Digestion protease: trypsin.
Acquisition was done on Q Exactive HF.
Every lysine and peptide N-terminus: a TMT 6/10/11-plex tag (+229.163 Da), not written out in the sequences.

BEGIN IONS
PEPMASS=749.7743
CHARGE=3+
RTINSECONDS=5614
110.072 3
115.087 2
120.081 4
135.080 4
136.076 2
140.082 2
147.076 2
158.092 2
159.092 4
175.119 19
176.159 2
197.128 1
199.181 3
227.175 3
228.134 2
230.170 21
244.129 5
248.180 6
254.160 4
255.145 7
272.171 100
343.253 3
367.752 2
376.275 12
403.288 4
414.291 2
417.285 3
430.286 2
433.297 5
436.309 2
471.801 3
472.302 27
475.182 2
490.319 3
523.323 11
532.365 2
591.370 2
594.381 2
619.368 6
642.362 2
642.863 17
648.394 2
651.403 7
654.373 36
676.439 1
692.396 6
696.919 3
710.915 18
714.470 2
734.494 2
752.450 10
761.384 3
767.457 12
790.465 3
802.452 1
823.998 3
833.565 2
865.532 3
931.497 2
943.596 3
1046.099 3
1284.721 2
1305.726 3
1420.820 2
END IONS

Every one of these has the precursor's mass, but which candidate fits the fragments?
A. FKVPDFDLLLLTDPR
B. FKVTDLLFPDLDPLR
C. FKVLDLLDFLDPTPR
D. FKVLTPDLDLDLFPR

Answer: A, FKVPDFDLLLLTDPR. Number of matched b and y ions: 12 for A, 5 for B, 6 for C and 6 for D.

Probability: 99%
Assigned peaks: 175.119: y1, 272.171: y2, 734.494: b2, 367.752: b2++, 833.565: b3, 417.285: b3++, 523.323: b5++, 654.373: b7++, 1420.820: b8, 710.915: b8++, 767.457: b9++, 823.998: b10++, 158.092: y1-NH3, 254.160: y2-H2O, 255.145: y2-NH3, 197.128: internal-VP, 199.181: internal-LL-CO, 227.175: internal-LL, 475.182: internal-PDFD, 120.081: Imm-F, 230.170: cleaved tag